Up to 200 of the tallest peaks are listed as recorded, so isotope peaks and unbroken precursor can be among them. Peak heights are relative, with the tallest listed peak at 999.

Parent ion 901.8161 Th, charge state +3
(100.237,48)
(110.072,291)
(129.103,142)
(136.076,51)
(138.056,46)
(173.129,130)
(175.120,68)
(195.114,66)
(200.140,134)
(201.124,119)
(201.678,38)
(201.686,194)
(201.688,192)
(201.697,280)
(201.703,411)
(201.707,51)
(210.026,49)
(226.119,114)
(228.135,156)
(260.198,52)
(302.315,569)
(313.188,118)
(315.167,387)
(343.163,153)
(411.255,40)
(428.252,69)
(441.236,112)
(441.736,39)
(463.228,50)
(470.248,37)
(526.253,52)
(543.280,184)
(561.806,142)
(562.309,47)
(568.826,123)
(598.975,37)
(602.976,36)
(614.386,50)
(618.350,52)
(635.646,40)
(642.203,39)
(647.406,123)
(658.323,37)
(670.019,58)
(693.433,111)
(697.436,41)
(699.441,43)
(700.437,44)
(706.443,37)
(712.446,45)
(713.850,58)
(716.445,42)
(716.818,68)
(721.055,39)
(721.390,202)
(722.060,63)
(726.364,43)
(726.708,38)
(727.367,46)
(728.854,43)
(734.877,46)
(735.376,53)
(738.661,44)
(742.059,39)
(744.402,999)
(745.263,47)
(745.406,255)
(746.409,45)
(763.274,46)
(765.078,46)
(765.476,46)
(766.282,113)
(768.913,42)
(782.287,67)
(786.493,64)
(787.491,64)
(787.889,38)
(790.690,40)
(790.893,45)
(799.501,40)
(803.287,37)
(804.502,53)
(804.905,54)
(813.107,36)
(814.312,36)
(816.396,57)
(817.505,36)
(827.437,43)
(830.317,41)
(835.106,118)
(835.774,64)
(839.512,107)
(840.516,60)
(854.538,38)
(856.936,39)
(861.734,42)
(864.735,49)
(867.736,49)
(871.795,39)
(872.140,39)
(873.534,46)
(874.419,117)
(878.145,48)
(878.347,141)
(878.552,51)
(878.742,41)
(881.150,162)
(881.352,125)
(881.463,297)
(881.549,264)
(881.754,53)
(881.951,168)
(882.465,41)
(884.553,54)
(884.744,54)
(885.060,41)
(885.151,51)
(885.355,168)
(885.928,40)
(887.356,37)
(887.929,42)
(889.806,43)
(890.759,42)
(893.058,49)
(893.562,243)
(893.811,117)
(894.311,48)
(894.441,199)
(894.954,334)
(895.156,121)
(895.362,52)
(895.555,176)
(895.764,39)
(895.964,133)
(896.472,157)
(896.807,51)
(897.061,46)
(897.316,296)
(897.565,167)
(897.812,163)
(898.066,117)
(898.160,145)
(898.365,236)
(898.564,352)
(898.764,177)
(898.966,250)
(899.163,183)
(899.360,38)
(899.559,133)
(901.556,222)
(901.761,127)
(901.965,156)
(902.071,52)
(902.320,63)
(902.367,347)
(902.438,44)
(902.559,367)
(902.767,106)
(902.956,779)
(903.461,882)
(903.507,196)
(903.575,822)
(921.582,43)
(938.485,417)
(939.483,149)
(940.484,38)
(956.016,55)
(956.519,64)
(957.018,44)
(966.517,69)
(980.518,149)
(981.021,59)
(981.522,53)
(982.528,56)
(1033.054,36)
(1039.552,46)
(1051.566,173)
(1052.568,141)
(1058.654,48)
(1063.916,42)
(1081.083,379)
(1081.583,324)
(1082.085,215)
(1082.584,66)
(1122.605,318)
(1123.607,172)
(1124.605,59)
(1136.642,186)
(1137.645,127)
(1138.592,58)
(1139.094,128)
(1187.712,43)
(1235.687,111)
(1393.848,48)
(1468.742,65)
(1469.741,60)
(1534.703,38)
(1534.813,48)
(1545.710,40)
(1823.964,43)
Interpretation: SLNLDPSKTNVNGGAIALGHPLAGSGSR (high)
Calculated mass: 2702.4100 Da
Precursor error: +6.1 ppm
Backbone bonds with an ion: 14 of 27
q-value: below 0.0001
From protein: 3-ketoacyl-CoA thiolase, mitochondrial (ACAA2, Q3T0R7)
Location: 333-360
Protein's organism: Bos taurus
Peak labels:
- 175.120: y1
- 463.228: y5
- 744.402: y8
- 881.463: y9
- 441.236: y9++
- 938.485: y10
- 1051.566: y11
- 1122.605: y12
- 561.806: y12++
- 1235.687: y13
- 618.350: y13++
- 1534.813: y17
- 1081.083: y23++
- 1138.592: y24++
- 835.106: y26+++
- 201.124: b2
- 315.167: b3
- 428.252: b4
- 543.280: b5
- 727.367: b7
- 1468.742: b15
- 734.877: b15++
- 980.518: b20++
- 526.253: b5-NH3
- 470.248: b9-NH3++
- 726.364: b15-NH3++
- 173.129: a2
- 313.188: int PSK
- 343.163: int NLD
- 110.072: immonium H
- 441.736: y9++ iso1
- 562.309: y12++ iso1
- 735.376: b15++ iso1
- 745.406: y8 iso1
- 746.409: y8 iso2
- 939.483: y10 iso1
- 940.484: y10 iso2
- 981.021: b20++ iso1
- 981.522: b20++ iso2
- 1052.568: y11 iso1
- 1081.583: y23++ iso1
- 1082.085: y23++ iso2
- 1082.584: y23++ iso3
- 1123.607: y12 iso1
- 1124.605: y12 iso2
- 1139.094: y24++ iso1
- 1469.741: b15 iso1

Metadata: organism=Bos taurus. Proteins were cut into peptides with trypsin. Instrument = Q Exactive.